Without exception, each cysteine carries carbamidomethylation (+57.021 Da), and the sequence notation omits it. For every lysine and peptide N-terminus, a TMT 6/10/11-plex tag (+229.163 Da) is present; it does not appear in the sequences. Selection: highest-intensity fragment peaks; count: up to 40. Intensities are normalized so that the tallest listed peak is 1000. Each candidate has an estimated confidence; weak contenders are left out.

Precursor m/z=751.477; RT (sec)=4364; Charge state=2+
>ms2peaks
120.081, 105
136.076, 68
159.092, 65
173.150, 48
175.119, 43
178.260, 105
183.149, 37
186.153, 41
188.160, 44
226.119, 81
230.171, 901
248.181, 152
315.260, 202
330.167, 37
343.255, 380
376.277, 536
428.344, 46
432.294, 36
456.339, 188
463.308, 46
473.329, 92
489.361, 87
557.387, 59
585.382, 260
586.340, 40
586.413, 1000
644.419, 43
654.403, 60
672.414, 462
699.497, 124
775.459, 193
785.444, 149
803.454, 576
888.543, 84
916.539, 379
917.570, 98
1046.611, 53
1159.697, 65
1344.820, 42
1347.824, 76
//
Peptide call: LLESMIPIK
P(correct): 0.99
PTMs: only the fixed ones
Elemental formula: C64[13C]8H126N12[15N]2O17S
Calculated monoisotopic mass: 1500.9355 Da
Matched intensity: 84%
Cleavages seen: 8 of 8
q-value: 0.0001
Neutral mass: 1500.939 Da
Assigned peaks: y1 376.28 | y2 489.36 | y3 586.41 | y4 699.50 | y6 917.57 | y7 1046.61 | y8 1159.70 | b1 343.26 | b2 456.34 | b3 585.38 | b4 672.41 | b5 803.45 | b6 916.54 | b4-18 654.40 | b5-18 785.44 | a1 315.26 | a2 428.34 | a3 557.39 | a4 644.42 | a5 775.46 | a6 888.54 | internal LES 330.17 | whole tag 230.17

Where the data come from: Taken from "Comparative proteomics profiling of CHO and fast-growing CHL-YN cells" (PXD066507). Material from Cricetulus griseus was analysed. Conditions of this sample: tmt channels: CHO-K1-IgG cells, CHL-YN-IgG cells, lung tissue (triplicates); fraction: 24. Cleaved with trypsin. Instrument: Orbitrap Fusion Lumos (fragmentation by HCD).